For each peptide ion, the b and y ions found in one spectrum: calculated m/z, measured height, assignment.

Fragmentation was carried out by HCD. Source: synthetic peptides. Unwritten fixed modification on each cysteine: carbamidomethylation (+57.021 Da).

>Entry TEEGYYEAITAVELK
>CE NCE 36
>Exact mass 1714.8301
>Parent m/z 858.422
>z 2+
# m/z, int (%), label
147.113, 22, y(1)
231.098, 100, b(2)
260.197, 35, y(2)
360.140, 14, b(3)
389.239, 25, y(3)
417.162, 14, b(4)
488.308, 31, y(4)
559.345, 25, y(5)
580.225, 2, b(5)
660.393, 46, y(6)
773.477, 19, y(7)
844.514, 28, y(8)
973.556, 24, y(9)
1136.620, 25, y(10)
1299.683, 3, y(11)
1356.705, 6, y(12)
1485.747, 4, y(13)
$$$$

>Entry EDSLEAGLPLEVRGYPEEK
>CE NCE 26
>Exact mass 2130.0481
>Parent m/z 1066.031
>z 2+
# m/z, int (%), label
147.113, 3, y(1)
276.155, 12, y(2)
332.109, 6, b(3)
445.193, 5, b(4)
502.251, 36, y(4)
574.235, 10, b(5)
645.273, 8, b(6)
658.846, 7, y(11)++
665.314, 2, y(5)
702.294, 18, b(7)
715.388, 1, y(12)++
722.336, 5, y(6)
743.899, 8, y(13)++
779.417, 22, y(14)++
815.378, 28, b(8)
843.938, 9, y(15)++
878.437, 9, y(7)
900.481, 6, y(16)++
943.997, 49, y(17)++
977.505, 13, y(8)
992.979, 6, b(18)++
1001.510, 6, y(18)++
1106.548, 5, y(9)
1154.558, 3, b(11)
1219.632, 3, y(10)
1253.626, 1, b(12)
1316.684, 100, y(11)
1409.727, 3, b(13)
1429.769, 7, y(12)
1486.790, 19, y(13)
1557.827, 11, y(14)
1629.812, 12, b(15)
1686.870, 3, y(15)
1855.907, 3, b(17)
$$$$

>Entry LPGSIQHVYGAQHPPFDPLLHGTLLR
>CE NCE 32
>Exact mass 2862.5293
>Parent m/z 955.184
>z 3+
# m/z, int (%), label
175.119, 9, y(1)
211.144, 4, b(2)
268.166, 2, b(3)
288.203, 2, y(2)
355.198, 6, b(4)
468.282, 2, b(5)
510.322, 6, y(9)++
559.356, 5, y(5)
596.340, 5, b(6)
626.328, 3, b(12)++
641.369, 2, y(11)++
689.896, 11, y(12)++
694.857, 7, b(13)++
696.415, 10, y(6)
733.399, 8, b(7)
738.422, 100, y(13)++
743.383, 4, b(14)++
806.952, 4, y(14)++
809.499, 3, y(7)
832.468, 14, b(8)
865.444, 3, b(16)++
922.958, 13, b(17)++
935.010, 2, y(17)++
995.531, 5, b(9)
1016.542, 9, y(18)++
1019.636, 75, y(9)
1052.552, 2, b(10)
1066.076, 4, y(19)++
1123.589, 6, b(11)
1134.663, 9, y(10)
1251.648, 13, b(12)
1281.731, 4, y(11)
1327.203, 2, y(24)++
1378.784, 16, y(12)
1388.707, 15, b(13)
1475.837, 21, y(13)
$$$$

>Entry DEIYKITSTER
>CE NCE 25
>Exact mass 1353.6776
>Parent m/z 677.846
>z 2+
# m/z, int (%), label
175.119, 18, y(1)
245.077, 57, b(2)
358.161, 71, b(3)
417.738, 18, y(7)++
492.241, 18, y(4)
499.269, 54, y(8)++
521.224, 29, b(4)
555.811, 61, y(9)++
593.289, 79, y(5)
620.333, 54, y(10)++
706.373, 100, y(6)
762.403, 29, b(6)
834.468, 79, y(7)
863.451, 4, b(7)
997.531, 82, y(8)
1110.615, 7, y(9)
$$$$